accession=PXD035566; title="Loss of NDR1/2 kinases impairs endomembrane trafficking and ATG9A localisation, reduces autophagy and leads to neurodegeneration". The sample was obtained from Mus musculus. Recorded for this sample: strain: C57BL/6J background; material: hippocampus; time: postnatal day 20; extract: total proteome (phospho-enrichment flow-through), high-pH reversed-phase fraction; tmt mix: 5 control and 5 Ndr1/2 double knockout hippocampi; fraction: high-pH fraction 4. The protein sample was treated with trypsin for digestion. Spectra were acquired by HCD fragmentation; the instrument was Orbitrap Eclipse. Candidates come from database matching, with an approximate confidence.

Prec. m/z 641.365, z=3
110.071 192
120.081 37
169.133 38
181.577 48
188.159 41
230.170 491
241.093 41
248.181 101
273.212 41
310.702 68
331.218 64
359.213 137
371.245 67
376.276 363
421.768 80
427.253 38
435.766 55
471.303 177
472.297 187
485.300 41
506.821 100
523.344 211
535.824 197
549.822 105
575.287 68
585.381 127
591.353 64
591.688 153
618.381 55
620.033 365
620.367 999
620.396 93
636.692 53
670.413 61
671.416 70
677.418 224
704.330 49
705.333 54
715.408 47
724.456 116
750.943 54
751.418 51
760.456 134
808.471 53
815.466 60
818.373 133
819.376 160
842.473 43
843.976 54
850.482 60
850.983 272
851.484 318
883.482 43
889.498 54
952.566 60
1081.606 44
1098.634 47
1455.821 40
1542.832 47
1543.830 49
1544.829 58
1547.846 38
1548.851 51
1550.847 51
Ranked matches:
- (tmt)-ELIREVEM(ox)GPFK(tmt), probability 99%
Intensity explained: 42% | Backbone bonds with an ion: 11 of 11 | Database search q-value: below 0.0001 | Protein: Cullin-associated NEDD8-dissociated protein 1 (Cand1, Q6ZQ38) | Location: 1061-1072 | Species: Mus musculus | Observed mass: 1921.073 Da
Ion assignments: 230.17: tag ion, 620.03: precursor-CH4SO+++, 376.28: y1, 677.42: y4, 523.34: y2, 472.30: b2, 359.21: b1, 760.46: y5-CH4SO, 585.38: b3, 724.46: b4-NH3, 549.82: b7++, 620.40: y3, 310.70: y3++, 371.25: b4++, 331.22: a1, 952.57: b6-NH3, 435.77: b5++, 889.50: y6-CH4SO, 1098.63: b7, 1081.61: b7-NH3, 485.30: b6++, 427.25: b5-NH3++, 120.08: imm(F)